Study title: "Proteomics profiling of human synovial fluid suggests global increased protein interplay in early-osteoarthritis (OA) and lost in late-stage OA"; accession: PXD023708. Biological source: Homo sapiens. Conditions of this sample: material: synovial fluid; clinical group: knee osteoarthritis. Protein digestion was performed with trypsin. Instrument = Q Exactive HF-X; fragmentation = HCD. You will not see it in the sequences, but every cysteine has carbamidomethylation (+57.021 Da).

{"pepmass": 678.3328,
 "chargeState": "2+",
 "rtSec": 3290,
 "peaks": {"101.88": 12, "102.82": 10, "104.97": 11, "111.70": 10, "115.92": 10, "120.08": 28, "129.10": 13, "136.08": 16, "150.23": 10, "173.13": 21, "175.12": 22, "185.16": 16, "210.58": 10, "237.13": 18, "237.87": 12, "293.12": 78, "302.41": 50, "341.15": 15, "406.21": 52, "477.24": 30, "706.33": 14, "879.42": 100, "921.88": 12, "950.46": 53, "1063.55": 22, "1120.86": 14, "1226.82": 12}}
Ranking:
1) [Delta:H(2)C(2)]-EHIAKRAMENM [0.40]
Neutral mass: 1354.651 Da
Annotation:
- 879.42: y7
- 950.46: y8
- 1063.55: y9
- 293.12: b2
- 406.21: b3
- 477.24: b4